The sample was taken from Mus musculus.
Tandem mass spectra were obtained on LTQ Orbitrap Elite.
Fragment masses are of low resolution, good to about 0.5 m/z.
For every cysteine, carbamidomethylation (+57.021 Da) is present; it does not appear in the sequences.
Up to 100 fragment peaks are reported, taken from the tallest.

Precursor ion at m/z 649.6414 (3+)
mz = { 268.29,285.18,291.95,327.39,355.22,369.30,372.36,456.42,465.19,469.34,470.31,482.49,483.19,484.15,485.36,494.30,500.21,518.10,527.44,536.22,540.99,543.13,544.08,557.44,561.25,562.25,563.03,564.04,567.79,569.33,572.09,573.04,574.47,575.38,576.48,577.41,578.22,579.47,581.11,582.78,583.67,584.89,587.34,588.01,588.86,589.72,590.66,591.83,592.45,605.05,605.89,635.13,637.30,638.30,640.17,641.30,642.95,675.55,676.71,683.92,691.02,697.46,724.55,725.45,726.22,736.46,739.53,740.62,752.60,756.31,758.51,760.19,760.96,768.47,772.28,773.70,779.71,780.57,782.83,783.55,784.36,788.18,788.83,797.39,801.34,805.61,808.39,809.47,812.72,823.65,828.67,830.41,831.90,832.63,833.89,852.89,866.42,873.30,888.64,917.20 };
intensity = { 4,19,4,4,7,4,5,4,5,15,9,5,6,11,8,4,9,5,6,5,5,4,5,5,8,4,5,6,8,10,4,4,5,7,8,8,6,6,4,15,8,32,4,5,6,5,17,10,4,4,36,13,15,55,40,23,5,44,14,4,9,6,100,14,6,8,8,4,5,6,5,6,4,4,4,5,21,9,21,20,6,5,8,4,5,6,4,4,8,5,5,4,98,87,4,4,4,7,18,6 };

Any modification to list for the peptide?
Yes: phosphorylation on S7.

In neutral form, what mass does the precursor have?
Result 1945.902 Da; calc: (m/z − 1.00728) × 3.

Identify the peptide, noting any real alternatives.
NGLSQPS(+79.97)EEEVDIPKPK
Confidence: confident, 98%

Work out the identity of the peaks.
b3 285.18, y4 469.34, b5 500.21, a6 569.33, y12-H3PO4(2+) or y11(2+) 675.55, b13-H3PO4(2+) 691.02, y6 697.46, y12(2+) 724.55, b14-H3PO4(2+) or y13-H3PO4(2+) 739.53, y13(2+) or b14(2+) 788.83, y14(2+) 831.90, y15(2+) 888.64